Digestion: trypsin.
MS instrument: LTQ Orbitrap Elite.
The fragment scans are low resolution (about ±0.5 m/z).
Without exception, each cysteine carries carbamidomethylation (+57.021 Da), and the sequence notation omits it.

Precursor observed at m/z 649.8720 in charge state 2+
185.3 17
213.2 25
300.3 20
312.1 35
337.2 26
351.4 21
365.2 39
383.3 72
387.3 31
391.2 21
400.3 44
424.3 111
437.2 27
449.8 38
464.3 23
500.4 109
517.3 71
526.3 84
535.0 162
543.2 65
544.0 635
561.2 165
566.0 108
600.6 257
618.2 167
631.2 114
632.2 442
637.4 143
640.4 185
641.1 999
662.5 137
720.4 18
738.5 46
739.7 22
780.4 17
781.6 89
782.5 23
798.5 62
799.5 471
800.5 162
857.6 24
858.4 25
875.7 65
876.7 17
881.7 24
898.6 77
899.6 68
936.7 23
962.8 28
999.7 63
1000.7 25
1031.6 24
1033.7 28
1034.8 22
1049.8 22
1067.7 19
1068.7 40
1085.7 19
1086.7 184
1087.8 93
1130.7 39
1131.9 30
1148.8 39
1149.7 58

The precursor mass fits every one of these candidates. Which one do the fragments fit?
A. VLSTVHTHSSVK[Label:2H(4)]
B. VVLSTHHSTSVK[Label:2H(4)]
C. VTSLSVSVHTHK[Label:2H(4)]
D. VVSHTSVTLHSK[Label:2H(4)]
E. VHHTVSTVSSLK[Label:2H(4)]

A
The counts of b and y ions that match are 21 for A, 12 for B, 5 for C, 3 for D and 3 for E.

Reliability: 0.99
Peak labels: 185.3 = a2 | 213.2 = b2 | 300.3 = b3 | 337.2 = y3 | 383.3 = b4-H2O | 400.3 = y7++ | 424.3 = y4 | 500.4 = b5 | 535.0 = y10-H2O++ | 544.0 = y10++ | 561.2 = y5 | 566.0 = b11-H2O++ | 600.6 = y11++ | 637.4 = b6 | 641.1 = precursor-H2O++ | 662.5 = y6 | 720.4 = b7-H2O | 738.5 = b7 | 739.7 = b7 isotope | 781.6 = y7-H2O | 799.5 = y7 | 800.5 = y7 isotope | 857.6 = b8-H2O | 875.7 = b8 | 876.7 = b8 isotope | 881.7 = y8-NH3 | 898.6 = y8 | 962.8 = b9 | 999.7 = y9 | 1000.7 = y9 isotope | 1031.6 = b10-H2O | 1049.8 = b10 | 1068.7 = y10-H2O | 1086.7 = y10 | 1087.8 = y10 isotope | 1130.7 = b11-H2O | 1131.9 = b11-H2O isotope | 1148.8 = b11